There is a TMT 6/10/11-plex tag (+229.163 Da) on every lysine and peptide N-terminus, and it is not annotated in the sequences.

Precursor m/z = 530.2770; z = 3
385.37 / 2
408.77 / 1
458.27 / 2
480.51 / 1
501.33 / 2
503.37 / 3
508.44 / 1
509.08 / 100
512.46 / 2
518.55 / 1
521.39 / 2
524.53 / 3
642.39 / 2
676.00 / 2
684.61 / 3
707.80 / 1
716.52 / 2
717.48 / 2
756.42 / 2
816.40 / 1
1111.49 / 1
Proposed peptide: NNALNPEEM(ox)RR
Probability: 90%
Precursor error: +6.4 ppm; Share of listed intensity explained: 4%; From protein: Importin subunit alpha-7 (KPNA6, O60684); Residues: 19-29; Neutral mass: 1587.809 Da; Residues whose order the peaks leave open: N1-N5, P6-R11
Ions assigned: 524.53 precursor-18^3 | 756.42 b5

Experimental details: Species sampled: Homo sapiens. Protein in TEABC, TCEP reduction, MMTS alkylation, trypsin digestion, TMT 6-plex labelling and pooling; SCX fractionation then nano reversed-phase C18 LC-MS/MS on an Orbitrap Fusion Lumos. Proteolytic enzyme: trypsin. Instrument: Orbitrap Fusion Lumos; fragmentation: CID. Fragment tolerance: 0.5 m/z.